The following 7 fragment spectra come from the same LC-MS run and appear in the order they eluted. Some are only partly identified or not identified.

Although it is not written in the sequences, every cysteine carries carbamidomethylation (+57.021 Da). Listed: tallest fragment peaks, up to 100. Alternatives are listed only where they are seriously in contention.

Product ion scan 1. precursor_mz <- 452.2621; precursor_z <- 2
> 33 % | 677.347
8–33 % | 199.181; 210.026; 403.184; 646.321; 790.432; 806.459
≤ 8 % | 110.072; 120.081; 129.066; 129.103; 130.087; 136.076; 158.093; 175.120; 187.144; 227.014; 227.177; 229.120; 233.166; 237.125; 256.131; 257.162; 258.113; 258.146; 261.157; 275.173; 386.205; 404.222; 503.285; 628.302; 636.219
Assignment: IISSVEQK - more likely than not
Ion assignments: y1-H2O = 129.103, y1-NH3 = 130.087, a2 = 199.181, b2 = 227.177, int(VE) = 229.120, y2-H2O = 257.162, y2-NH3 = 258.146, y2 = 275.173, y3-H2O = 386.205, int(SSVE) = 403.184, y4 = 503.285, y6 = 677.347, y7 = 790.432

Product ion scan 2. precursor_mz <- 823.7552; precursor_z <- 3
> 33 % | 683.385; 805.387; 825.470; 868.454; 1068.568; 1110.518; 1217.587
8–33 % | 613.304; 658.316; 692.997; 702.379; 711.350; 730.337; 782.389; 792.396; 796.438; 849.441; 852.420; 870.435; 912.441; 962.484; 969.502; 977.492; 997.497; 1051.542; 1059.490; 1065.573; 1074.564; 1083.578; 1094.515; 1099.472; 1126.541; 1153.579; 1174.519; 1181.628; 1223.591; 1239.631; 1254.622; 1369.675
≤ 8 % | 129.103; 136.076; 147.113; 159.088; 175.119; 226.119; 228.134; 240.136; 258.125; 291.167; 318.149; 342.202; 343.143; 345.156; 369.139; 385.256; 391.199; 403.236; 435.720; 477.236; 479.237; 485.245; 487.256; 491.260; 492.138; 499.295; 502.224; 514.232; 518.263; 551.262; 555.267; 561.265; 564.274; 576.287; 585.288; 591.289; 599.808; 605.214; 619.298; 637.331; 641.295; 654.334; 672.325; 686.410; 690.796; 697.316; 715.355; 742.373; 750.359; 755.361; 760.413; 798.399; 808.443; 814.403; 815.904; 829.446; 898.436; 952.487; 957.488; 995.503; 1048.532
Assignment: not identified

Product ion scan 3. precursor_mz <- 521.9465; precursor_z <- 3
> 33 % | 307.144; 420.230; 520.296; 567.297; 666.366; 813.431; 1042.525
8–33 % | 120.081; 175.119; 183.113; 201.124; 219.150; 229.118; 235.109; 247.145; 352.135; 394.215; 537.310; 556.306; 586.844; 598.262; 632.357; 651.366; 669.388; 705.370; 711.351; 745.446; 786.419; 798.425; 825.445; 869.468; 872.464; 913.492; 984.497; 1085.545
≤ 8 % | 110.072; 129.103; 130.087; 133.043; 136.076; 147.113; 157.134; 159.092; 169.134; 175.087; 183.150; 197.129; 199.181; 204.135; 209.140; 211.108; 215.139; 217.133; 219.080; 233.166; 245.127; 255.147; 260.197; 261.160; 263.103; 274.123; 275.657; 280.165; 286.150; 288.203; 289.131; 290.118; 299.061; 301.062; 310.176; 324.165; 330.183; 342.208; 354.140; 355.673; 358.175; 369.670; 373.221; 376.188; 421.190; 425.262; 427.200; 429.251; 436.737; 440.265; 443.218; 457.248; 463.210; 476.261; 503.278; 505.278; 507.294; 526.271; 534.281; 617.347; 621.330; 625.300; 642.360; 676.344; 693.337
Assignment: unassigned

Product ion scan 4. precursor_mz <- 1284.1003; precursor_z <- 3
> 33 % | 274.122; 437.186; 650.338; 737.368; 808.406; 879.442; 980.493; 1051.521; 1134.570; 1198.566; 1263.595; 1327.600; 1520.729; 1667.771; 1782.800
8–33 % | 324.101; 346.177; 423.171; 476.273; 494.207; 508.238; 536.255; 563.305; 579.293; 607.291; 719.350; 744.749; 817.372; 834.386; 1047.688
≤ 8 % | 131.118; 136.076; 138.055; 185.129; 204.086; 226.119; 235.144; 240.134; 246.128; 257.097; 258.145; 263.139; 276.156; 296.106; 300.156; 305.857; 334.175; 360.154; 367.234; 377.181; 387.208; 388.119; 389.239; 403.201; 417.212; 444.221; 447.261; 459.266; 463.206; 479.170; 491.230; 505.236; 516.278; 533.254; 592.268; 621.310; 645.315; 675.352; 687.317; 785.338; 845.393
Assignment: unidentified
A peptide near this m/z would explain some peaks: LCYVALDFEQEM(ox)ATAASSSSLEK, charge 2, m/z 1283.59; its peaks: b2 = 274.122, y2 = 276.156, y3 = 389.239, b3 = 437.186, y4 = 476.273, b4 = 536.255, y5 = 563.305, b5 = 607.291, y6 = 650.338, y7 = 737.368, y8 = 808.406, y9 = 879.442, y10 = 980.493, y11 = 1051.521, y12 = 1198.566, y13 = 1327.600

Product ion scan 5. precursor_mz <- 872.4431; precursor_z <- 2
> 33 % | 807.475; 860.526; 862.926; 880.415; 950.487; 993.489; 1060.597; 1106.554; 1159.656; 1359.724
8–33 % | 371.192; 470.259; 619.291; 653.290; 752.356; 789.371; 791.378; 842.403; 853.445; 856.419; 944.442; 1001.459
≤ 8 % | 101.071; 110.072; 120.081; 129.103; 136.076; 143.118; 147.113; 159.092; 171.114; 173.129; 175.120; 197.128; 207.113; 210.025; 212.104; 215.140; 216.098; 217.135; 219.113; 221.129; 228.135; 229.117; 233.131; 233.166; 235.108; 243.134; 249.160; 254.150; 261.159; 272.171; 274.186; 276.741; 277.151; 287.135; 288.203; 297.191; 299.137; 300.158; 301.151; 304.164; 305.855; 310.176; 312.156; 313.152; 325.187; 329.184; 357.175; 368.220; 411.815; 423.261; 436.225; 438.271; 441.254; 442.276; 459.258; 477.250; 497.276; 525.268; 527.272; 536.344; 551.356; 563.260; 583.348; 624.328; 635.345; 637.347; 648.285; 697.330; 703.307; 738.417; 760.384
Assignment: no peptide assigned

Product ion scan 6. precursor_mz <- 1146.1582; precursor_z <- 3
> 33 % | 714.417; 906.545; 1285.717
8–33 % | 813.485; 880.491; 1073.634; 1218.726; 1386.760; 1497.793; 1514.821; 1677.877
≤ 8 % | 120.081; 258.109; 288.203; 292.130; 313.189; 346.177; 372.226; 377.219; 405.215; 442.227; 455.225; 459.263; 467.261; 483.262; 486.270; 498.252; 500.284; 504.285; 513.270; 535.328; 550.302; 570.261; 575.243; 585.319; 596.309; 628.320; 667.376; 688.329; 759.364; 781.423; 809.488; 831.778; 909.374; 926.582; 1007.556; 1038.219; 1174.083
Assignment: no reliable match
A peptide near this m/z would explain some peaks: SGFLVPVGGGSIVNVPPVLQPAGK, charge 2, m/z 1145.16; its peaks: b3 = 292.130, y4 = 372.226, b4 = 405.215, y5 = 500.284, b5 = 504.285, y8 = 809.488, y9 = 906.545, y12 = 1218.726

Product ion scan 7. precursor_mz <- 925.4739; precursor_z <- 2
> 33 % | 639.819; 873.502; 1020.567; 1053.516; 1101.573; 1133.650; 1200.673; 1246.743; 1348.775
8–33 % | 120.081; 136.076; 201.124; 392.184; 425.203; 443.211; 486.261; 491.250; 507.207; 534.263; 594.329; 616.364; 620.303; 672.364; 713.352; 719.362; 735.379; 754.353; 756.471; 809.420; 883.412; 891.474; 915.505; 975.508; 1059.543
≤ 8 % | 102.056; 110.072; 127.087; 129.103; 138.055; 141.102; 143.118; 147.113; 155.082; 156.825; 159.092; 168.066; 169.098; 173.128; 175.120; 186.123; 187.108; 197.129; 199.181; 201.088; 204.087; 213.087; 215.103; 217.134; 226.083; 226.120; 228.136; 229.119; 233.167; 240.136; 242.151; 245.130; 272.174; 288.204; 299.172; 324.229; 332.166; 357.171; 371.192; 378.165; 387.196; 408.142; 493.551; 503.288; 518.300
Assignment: none found

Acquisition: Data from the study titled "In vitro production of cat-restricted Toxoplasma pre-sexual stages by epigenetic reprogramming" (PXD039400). Species in the dataset: Homo sapiens and Toxoplasma gondii RH. Cleaved with trypsin. MS/MS acquired on Q Exactive HF.